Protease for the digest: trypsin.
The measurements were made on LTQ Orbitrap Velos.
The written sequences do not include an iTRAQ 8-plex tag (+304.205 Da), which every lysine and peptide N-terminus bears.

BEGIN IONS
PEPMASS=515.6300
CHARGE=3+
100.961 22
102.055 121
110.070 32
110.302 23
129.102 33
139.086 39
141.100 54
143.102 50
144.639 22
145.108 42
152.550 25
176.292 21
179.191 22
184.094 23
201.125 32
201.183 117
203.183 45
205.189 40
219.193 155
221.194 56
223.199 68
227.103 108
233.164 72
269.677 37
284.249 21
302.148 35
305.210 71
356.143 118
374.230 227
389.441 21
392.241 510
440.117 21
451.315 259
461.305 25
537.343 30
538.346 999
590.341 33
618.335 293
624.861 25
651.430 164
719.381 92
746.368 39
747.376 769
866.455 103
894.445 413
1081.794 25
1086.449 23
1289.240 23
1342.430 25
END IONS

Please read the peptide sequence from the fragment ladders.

The precursor sits at m/z 515.6300 with charge 3+, so the neutral mass is 1543.868 Da.

Here is the y series, read from the C-terminus and starting from water plus a proton (19.018):
y1 451.315: +432.297 = K(+304.21)
y2 538.346: +87.031 = S
y3 651.430: +113.084 = L/I
From the last y ion to the whole peptide (MH+): 893.45 = an unread stretch

Series: b; read from: N-terminus; start: a proton (1.007):
b1 392.241: +391.234 = S with the terminal +304.21
b3 618.335: +226.094 = a mass that would fit E + P
b4 747.376: +129.041 = E
b5 894.445: +147.069 = F
From the last b ion to the whole peptide (MH+, less water): 632.42 = an unread stretch

These singly charged ions give only part of the sequence: S[gap 226.094]EFLSK. Leu and Ile weigh the same, so both are written L.

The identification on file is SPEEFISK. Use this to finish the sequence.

226.094 = PE (calculated 226.095)
Its calculated mass is 1543.871 Da, and the precursor gives 1543.868.

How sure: almost certain, 99%
Assigned peaks: 102.06 = immonium E | 227.10 = internal PE | 269.68 = y2++ | 305.21 = tag ion | 356.14 = internal PEE | 392.24 = b1 | 451.32 = y1 | 538.35 = y2 | 590.34 = a3 | 618.34 = b3 | 651.43 = y3 | 719.38 = a4 | 747.38 = b4 | 866.46 = a5 | 894.45 = b5